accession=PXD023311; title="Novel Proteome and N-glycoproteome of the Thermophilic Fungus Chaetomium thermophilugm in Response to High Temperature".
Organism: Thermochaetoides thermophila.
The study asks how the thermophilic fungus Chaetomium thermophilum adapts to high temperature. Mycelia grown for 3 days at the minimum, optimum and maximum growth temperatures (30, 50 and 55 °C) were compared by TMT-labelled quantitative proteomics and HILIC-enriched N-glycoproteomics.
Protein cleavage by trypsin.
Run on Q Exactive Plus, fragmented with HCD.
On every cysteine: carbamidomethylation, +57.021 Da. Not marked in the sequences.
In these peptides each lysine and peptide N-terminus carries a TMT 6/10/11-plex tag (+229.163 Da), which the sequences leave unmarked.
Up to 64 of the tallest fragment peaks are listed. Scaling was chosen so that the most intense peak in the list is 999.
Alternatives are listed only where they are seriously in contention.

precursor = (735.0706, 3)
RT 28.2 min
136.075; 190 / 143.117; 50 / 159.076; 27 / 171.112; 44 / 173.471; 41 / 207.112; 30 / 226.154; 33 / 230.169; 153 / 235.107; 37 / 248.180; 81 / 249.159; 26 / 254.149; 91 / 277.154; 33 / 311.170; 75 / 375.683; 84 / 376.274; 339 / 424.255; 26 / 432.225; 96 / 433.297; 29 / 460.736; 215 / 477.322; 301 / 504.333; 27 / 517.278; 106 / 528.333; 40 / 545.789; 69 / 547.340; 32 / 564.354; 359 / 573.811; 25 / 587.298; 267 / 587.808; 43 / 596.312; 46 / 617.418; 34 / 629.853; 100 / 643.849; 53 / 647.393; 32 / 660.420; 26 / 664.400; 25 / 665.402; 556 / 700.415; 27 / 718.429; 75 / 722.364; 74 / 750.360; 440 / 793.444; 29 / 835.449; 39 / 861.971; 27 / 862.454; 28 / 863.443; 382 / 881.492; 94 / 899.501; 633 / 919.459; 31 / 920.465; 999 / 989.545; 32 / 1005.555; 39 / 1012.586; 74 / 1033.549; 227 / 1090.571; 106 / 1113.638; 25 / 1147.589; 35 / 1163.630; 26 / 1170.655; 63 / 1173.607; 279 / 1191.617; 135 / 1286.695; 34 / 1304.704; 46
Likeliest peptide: DGANYLGIGTIYATSTK (prob. 99%)
Modifications: only the fixed ones | Molecular formula: C93[13C]8H161N21[15N]2O31 | Mass error: -1.7 ppm | Matched intensity: 80% | Backbone bonds with an ion: 12 of 16 | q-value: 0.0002 | Source protein: Thiamine biosynthetic bifunctional enzyme-like protein (CTHT_0024040, G0S545) | Residues: 147-163 | Organism: Chaetomium thermophilum | Neutral mass: 2202.190 Da | Order not fixed by the main ion series: D1-N4, Y12-A13
Peak annotations: y1 376.27; y2 477.32; y3 564.35; y4 665.40; y6 899.50; y7 1012.59; y8 1113.64; y9 1170.66; b4 587.30; b5 750.36; b6 863.44; b7 920.47; b8 1033.55; b9 1090.57; b10 1191.62; b11 1304.70; y4-H2O 647.39; y5-H2O 718.43; y6-H2O 881.49; b10-H2O 1173.61; b11-H2O 1286.70; a5 722.36; a6 835.45; a8 1005.56; a10 1163.63; internal-LG-CO 143.12; internal-GT 159.08; internal-LG 171.11; internal-YA-CO 207.11; internal-YA 235.11; internal-YL-CO 249.16; internal-YL 277.15; Imm-Y 136.08; cleaved tag 230.17